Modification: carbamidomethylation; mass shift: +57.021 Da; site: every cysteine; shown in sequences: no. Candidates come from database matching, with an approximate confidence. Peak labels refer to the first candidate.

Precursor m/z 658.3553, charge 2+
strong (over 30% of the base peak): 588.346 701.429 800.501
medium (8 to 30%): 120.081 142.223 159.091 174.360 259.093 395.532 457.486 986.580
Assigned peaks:
| m/z | ion |
|---|---|
| 159.09 | immonium W |
| 259.09 | b2 |
| 588.35 | y6 |
| 701.43 | y7 |
| 800.50 | y8 |
| 986.58 | y9 |
Top hit: EEAWVIGSVVAR
Match confidence: high
Theoretical neutral mass: 1314.6932 Da | Mass error: +2.2 ppm | Explained intensity: 80% | Backbone bonds with an ion: 5 of 11 | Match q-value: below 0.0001 | Measured neutral mass: 1314.696 Da | Residues the ladder does not order: G7-R12

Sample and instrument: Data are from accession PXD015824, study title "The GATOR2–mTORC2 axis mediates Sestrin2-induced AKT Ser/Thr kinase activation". The sample derives from Homo sapiens. Conditions of this sample: strain: HepG2; material: cell lysate; extract: anti-Flag pull-down; time: 24 h after adenovirus. Enzymatic digestion was performed using trypsin. Run on Orbitrap Fusion, fragmented with HCD.